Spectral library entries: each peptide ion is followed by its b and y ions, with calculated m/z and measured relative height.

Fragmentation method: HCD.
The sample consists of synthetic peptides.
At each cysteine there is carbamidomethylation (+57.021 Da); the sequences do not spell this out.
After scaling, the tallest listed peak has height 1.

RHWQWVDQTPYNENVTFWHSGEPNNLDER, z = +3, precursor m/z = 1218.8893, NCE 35
175.119, 0.18 (y(1))
294.167, 0.13 (b(2))
304.162, 0.94 (y(2))
419.188, 0.11 (y(3))
480.247, 0.15 (b(3))
568.773, 0.12 (b(8)(2+))
608.305, 0.18 (b(4))
634.287, 0.19 (y(11)(2+))
727.326, 0.08 (y(12)(2+))
794.385, 0.15 (b(5))
857.411, 1.00 (y(7))
870.898, 0.17 (b(13)(2+))
893.453, 0.27 (b(6))
927.919, 0.18 (b(14)(2+))
977.453, 0.15 (b(15)(2+))
986.454, 0.08 (y(8))
1008.480, 0.76 (b(7))
1043.475, 0.44 (y(9))
1130.507, 0.93 (y(10))
1136.538, 0.18 (b(8))
1237.586, 0.54 (b(9))
1267.566, 0.70 (y(11))
1399.628, 0.09 (b(22)(2+))
1453.646, 0.41 (y(12))
1600.714, 0.17 (y(13))
1701.762, 0.16 (y(14))

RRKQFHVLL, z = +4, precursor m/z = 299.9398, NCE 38
132.102, 0.69 (y(1))
157.108, 0.16 (b(2)(2+))
221.156, 0.08 (b(3)(2+))
285.168, 0.25 (b(6)(3+))
313.210, 0.23 (b(2))
358.719, 0.15 (b(5)(2+))
427.249, 0.95 (b(6)(2+))
441.304, 0.08 (b(3))
569.363, 0.14 (b(4))
716.431, 1.00 (b(5))
853.490, 0.07 (b(6))

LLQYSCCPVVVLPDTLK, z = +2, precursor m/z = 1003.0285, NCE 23
355.234, 0.39 (b(3))
573.324, 0.93 (y(5))
686.408, 0.80 (y(6))
785.477, 0.42 (y(7))
889.944, 0.70 (y(15)(2+))
925.391, 0.33 (b(7))
1080.666, 1.00 (y(10))
1240.697, 0.43 (y(11))
1319.649, 0.36 (b(11))
1400.728, 0.32 (y(12))
1487.760, 0.54 (y(13))
1650.823, 0.69 (y(14))

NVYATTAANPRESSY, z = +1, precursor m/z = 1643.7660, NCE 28
377.182, 0.13 (b(3))
738.342, 1.00 (y(6))
792.389, 0.19 (b(8))
906.432, 0.18 (b(9))
923.422, 0.15 (y(8))
994.459, 0.27 (y(9))
1159.585, 0.37 (b(11))
1288.628, 0.33 (b(12))

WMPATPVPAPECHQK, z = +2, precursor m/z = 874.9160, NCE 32
147.113, 0.01 (y(1))
275.171, 0.01 (y(2))
318.127, 0.09 (b(2))
412.230, 0.05 (y(3))
415.180, 0.01 (b(3))
483.727, 0.21 (y(8)(2+))
486.217, 0.02 (b(4))
533.261, 0.01 (y(9)(2+))
572.261, 0.07 (y(4))
581.787, 0.04 (y(10)(2+))
587.265, 0.01 (b(5))
632.311, 0.06 (y(11)(2+))
684.317, 0.01 (b(6))
701.304, 0.01 (y(5))
716.356, 0.10 (y(13)(2+))
781.876, 0.02 (y(14)(2+))
798.356, 0.37 (y(6))
869.393, 0.07 (y(7))
966.446, 1.00 (y(8))
1065.515, 0.05 (y(9))
1162.567, 0.58 (y(10))
1263.615, 0.10 (y(11))
1334.652, 0.04 (y(12))
1431.705, 0.18 (y(13))

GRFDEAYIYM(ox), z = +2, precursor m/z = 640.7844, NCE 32
166.053, 0.96 (y(1))
214.130, 0.02 (b(2))
329.117, 1.00 (y(2))
338.656, 0.01 (b(6)(2+))
361.198, 0.01 (b(3))
420.188, 0.02 (b(7)(2+))
442.201, 0.03 (y(3))
476.225, 0.14 (b(4))
476.730, 0.01 (b(8)(2+))
605.264, 0.11 (y(4))
605.268, 0.11 (b(5))
676.301, 0.24 (y(5))
676.305, 0.24 (b(6))
805.344, 0.01 (y(6))
839.368, 0.89 (b(7))
952.452, 0.60 (b(8))
1115.516, 0.17 (b(9))

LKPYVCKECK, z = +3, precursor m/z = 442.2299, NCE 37
147.113, 0.73 (y(1))
307.143, 0.79 (y(2))
436.186, 0.41 (y(3))
493.725, 0.29 (y(7)(2+))
542.252, 0.54 (y(8)(2+))
564.281, 0.53 (y(4))
724.312, 0.66 (y(5))
823.380, 1.00 (y(6))
986.443, 0.82 (y(7))